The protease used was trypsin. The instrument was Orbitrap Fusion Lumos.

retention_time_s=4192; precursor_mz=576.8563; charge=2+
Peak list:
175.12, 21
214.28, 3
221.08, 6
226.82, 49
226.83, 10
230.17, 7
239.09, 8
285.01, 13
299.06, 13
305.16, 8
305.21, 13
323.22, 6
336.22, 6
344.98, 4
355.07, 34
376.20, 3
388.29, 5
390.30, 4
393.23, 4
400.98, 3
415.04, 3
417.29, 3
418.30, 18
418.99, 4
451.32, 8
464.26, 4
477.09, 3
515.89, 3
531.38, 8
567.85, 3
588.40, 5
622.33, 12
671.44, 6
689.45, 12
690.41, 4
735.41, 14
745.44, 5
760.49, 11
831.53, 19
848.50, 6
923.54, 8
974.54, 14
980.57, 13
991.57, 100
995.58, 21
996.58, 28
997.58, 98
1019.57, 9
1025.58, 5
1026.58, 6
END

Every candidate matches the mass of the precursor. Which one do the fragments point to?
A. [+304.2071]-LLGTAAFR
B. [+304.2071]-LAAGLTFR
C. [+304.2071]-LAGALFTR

A

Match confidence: 0.99
Identified fragments: y1 175.12 | b6 831.53 | b1 418.30 | y7 735.41 | whole tag 305.21 | y6 622.33 | b4 689.45 | b5 760.49 | b2 531.38 | y2-NH3 305.16 | b4-H2O 671.44 | b3 588.40 | a1 390.30 | y4 464.26 | y3 393.23 | y3-NH3 376.20 | p-H2O^2 567.85